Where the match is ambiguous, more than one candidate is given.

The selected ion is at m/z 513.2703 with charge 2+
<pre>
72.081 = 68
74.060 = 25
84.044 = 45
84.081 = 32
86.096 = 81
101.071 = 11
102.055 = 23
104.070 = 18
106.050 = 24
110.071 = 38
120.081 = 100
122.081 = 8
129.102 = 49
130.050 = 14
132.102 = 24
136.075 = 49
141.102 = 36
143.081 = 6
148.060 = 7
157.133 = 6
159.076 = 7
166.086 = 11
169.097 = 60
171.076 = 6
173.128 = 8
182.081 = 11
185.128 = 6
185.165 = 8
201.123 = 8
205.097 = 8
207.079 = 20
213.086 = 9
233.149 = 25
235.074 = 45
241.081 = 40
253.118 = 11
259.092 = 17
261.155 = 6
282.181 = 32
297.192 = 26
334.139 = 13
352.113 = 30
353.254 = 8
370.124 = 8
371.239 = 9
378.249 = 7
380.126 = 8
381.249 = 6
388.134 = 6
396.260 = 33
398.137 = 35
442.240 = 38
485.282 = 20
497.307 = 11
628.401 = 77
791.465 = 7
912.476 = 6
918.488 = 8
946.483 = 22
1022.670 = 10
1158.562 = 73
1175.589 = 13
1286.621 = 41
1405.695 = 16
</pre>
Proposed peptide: M(+15.99)SYPAKVTL
Confidence in the match: near certain
Other candidates: -
Modified residues: oxidation on M1 | Formula: C46H76N10O14S | Theoretical neutral mass: 1024.5263 Da | Intensity explained: 38% | Bond coverage: 4 of 8 | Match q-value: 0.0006 | Observed mass: 1024.526 Da
Assignments:
* 132.102 = y1
* 233.149 = y2
* 628.401 = y6
* 791.465 = y7
* 235.074 = b2
* 398.137 = b3
* 171.076 = b2-64
* 334.139 = b3-64
* 380.126 = b3-18
* 207.079 = a2
* 297.192 = internal-PAK
* 396.260 = internal-PAKV
* 497.307 = internal-PAKVT
* 72.081 = imm(V)
* 74.060 = imm(T)
* 84.081 = imm(K-17)
* 86.096 = imm(L/I)
* 136.075 = imm(Y)

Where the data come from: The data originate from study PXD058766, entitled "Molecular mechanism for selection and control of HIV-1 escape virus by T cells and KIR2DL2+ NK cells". The study covers Homo sapiens and Human immunodeficiency virus 1. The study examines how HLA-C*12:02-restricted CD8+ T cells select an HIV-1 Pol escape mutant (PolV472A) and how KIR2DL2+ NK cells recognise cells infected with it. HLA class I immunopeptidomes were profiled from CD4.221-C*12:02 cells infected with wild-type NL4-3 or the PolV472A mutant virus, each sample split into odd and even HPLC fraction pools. The sample: strain: CD4.221-C*12:02; material: B lymphoblastoid cells; treatment: HIV-1 NL4-3 infection; genotype: virus wild type; time: 3 days post infection; extract: HLA class I peptides (W6/32 immunoprecipitation); fraction: odd fraction pool. Protease digestion: not performed. Which instrument? Q Exactive HF.